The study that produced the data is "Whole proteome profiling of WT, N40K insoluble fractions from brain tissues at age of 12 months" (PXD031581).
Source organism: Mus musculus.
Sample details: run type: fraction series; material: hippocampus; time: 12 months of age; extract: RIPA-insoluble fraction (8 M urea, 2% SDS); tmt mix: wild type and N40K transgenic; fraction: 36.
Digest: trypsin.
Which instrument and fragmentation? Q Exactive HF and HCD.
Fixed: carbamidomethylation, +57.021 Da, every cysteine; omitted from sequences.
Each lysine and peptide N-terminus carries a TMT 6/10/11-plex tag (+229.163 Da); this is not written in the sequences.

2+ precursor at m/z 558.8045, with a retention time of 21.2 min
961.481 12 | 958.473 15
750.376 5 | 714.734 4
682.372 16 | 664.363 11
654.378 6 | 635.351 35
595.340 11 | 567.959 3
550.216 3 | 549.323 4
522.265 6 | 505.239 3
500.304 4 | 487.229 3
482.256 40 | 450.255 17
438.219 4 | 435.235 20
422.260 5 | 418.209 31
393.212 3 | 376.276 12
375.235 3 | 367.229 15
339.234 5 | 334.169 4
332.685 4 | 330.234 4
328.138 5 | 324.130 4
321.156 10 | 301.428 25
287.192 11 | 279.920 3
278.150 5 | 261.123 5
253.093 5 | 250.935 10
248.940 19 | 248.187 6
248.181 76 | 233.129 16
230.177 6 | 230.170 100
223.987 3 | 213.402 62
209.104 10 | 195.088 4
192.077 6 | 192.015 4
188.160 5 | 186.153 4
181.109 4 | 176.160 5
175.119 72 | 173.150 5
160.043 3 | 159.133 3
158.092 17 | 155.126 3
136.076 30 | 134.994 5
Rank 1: HDLSPYR
Reliability: 0.98
Chemical formula: C47[13C]4H78N13[15N]O14 | Theoretical neutral mass: 1115.5926 Da | Precursor mass error: +1.6 ppm | Intensity explained: 51% | Backbone bonds with an ion: 5 of 6 | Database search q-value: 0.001 | Protein match: Cell cycle and apoptosis regulator protein 2 (Ccar2, Q8VDP4) | Taxon: Mus musculus | Order taken from the database: P5-Y6
Annotation:
m/z 136.076: Imm-Y
m/z 158.092: y1-NH3
m/z 175.119: y1
m/z 230.170: whole tag
m/z 321.156: y2-NH3
m/z 332.685: b4-H2O^2
m/z 339.234: a1
m/z 367.229: b1
m/z 418.209: y3-NH3
m/z 435.235: y3
m/z 482.256: b2
m/z 505.239: y4-NH3
m/z 522.265: y4
m/z 595.340: b3
m/z 635.351: y5
m/z 654.378: a4
m/z 664.363: b4-H2O
m/z 682.372: b4
m/z 750.376: y6